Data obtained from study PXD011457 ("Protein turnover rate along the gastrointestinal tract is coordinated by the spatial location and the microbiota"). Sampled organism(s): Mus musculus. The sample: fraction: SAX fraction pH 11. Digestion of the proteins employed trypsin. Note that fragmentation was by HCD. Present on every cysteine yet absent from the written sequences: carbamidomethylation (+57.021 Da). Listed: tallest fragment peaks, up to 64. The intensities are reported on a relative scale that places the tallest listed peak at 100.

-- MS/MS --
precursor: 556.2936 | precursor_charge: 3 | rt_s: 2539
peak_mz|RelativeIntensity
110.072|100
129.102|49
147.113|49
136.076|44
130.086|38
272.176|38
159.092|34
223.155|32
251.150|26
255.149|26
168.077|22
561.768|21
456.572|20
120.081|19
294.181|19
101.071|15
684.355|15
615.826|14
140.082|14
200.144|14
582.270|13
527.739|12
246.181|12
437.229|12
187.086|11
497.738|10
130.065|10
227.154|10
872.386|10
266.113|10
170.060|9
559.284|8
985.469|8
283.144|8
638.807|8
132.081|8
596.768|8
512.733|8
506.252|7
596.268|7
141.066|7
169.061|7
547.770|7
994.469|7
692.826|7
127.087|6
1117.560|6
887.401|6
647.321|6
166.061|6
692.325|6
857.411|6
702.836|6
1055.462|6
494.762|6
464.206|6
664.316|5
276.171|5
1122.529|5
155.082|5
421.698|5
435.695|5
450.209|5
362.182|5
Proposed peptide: WIHIEGRNASEQVK (0.99)
Mods: none
Calculated mass: 1665.8587 Da
Organism: Mus musculus
Matched peaks: 110.072 -> imm(H), 129.102 -> y1-H2O+, 147.113 -> y1+, 130.086 -> y1-NH3+, 272.176 -> a2+, 159.092 -> imm(W), 456.572 -> y12+++, 101.071 -> imm(Q), 684.355 -> y12++, 615.826 -> y11++, 246.181 -> y2+, 437.229 -> b3+, 559.284 -> y10++, 638.807 -> b11-NH3++, 1117.560 -> y10+, 647.321 -> b11++, 702.836 -> b12-NH3++, 494.762 -> y9++